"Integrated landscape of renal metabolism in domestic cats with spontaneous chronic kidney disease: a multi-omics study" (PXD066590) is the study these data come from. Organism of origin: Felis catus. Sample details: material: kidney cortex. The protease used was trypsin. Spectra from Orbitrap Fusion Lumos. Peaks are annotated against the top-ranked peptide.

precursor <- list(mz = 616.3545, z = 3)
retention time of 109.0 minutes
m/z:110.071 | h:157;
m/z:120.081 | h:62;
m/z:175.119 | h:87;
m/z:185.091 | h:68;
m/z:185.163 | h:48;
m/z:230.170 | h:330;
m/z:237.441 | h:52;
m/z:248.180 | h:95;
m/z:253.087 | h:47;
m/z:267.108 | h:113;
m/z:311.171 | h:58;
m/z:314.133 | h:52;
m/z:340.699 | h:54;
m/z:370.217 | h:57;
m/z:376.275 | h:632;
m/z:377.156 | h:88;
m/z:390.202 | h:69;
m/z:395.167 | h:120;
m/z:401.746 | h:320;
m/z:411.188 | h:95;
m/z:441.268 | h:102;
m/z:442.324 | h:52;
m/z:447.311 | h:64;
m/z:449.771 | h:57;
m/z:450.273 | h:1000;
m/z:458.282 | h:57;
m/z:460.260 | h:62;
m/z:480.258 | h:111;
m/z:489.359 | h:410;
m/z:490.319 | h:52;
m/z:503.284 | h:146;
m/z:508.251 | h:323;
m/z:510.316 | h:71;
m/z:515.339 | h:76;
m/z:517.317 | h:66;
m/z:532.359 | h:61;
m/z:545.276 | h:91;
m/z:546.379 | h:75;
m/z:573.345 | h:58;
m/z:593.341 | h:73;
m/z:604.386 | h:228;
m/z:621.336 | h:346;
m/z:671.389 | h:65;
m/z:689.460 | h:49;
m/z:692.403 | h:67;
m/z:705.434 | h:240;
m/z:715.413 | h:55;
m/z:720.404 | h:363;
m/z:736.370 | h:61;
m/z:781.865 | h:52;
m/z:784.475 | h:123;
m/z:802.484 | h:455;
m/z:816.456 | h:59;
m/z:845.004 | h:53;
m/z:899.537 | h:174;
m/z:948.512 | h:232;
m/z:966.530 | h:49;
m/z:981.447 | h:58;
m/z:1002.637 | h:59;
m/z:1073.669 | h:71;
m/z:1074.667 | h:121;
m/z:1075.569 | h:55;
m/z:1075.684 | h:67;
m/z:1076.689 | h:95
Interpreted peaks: 376.28 -> y1 +K(+229.16), 489.36 -> y2 +L, 604.39 -> y3 +D, 705.43 -> y4 +T, 802.48 -> y5 +P, 401.75 -> y5++, 899.54 -> y6 +P, 450.27 -> y6++, 267.11 -> b2 +HE, 395.17 -> b3 +Q, 508.25 -> b4 +I, 621.34 -> b5 +L, 311.17 -> b5++, 720.40 -> b6 +V, 948.51 -> b8 +LD, 784.48 -> y5-H2O, 441.27 -> y6-H2O++, 377.16 -> b3-H2O, 816.46 -> b7-NH3, 480.26 -> a4, 593.34 -> a5, 692.40 -> a6, 314.13 -> int. PTD, 411.19 -> int. DPPT, 110.07 -> Imm-H, 230.17 -> whole tag
Proposed peptides:
* HEQILVLDPPTDLK(+229.16) (almost certain, 99%)
Mods: a TMT 6/10/11-plex tag on K14
Formula: C81[13C]4H140N19[15N]O25
Error: +0.7 ppm
Intensity explained: 71%
Order not shown by the fragments: H1-E2, L7-D8